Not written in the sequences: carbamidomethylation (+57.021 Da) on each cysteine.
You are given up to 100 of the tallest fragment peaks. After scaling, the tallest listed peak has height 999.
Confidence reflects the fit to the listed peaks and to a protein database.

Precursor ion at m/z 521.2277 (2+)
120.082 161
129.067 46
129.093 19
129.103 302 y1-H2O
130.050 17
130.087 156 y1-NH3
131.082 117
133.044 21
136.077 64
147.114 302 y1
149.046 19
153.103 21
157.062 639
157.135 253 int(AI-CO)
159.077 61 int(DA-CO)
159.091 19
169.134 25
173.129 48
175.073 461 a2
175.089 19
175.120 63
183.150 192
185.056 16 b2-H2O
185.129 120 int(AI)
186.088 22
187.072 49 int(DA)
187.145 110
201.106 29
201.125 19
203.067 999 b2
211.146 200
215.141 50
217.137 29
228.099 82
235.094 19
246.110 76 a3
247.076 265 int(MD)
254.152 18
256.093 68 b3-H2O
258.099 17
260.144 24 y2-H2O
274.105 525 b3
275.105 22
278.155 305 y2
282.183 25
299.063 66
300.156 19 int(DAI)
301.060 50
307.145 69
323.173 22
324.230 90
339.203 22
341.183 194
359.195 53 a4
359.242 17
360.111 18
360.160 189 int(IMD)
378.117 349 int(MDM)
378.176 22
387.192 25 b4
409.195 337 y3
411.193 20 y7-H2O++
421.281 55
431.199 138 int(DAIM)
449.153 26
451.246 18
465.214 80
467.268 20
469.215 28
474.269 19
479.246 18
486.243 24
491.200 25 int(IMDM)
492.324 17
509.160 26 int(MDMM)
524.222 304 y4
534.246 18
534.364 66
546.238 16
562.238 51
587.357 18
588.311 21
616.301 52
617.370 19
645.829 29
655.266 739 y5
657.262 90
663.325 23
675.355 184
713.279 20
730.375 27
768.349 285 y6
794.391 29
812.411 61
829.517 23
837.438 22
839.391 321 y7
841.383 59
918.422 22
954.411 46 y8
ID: SDAIMDMMK, probability 99%
Mass error: +6.5 ppm | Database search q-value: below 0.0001 | From protein: Sterol carrier protein 2 (SCP2, Q9FMN0) | Precursor neutral mass: 1040.441 Da

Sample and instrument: Species sampled: Arabidopsis thaliana. Sample details: strain: Col-0; genotype: wild type; material: seedlings (cotyledons); treatment: lincomycin; time: 6 days after sowing; extract: soluble protein fraction. Digest: trypsin. Measured on Q Exactive.